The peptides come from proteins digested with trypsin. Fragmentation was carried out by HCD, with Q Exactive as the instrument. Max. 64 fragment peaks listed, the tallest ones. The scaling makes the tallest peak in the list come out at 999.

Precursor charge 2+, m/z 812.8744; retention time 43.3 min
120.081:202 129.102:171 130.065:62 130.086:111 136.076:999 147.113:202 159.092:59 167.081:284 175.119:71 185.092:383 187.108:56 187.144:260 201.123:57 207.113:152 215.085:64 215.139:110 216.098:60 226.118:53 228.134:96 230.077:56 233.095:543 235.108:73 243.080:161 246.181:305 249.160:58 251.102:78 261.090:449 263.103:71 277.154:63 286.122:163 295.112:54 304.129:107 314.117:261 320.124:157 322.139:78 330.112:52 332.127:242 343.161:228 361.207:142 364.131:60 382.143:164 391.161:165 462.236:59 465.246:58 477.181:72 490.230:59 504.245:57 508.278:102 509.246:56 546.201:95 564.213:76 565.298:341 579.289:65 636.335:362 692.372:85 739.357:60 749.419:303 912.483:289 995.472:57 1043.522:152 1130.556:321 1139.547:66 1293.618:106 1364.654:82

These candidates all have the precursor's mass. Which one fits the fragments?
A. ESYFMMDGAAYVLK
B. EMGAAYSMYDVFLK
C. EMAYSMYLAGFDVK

Option C.

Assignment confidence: high, 99%
Peak identities: [(147.11, "y1"), (246.18, "y2"), (361.21, "y3"), (508.28, "y4"), (565.30, "y5"), (636.34, "y6"), (749.42, "y7"), (912.48, "y8"), (1043.52, "y9"), (1130.56, "y10"), (1293.62, "y11"), (1364.65, "y12"), (261.09, "b2"), (332.13, "b3"), (129.10, "y1-18"), (130.09, "y1-17"), (243.08, "b2-18"), (314.12, "b3-18"), (477.18, "b4-18"), (564.21, "b5-18"), (233.10, "a2"), (304.13, "a3"), (207.11, "internal AY-28"), (235.11, "internal AY"), (249.16, "internal YL-28"), (251.10, "internal YS"), (263.10, "internal FD"), (277.15, "internal YL"), (295.11, "internal MY"), (320.12, "internal GFD"), (322.14, "internal AYS"), (364.13, "internal YSM-18"), (382.14, "internal YSM"), (391.16, "internal AGFD"), (120.08, "Imm-F"), (136.08, "Imm-Y")]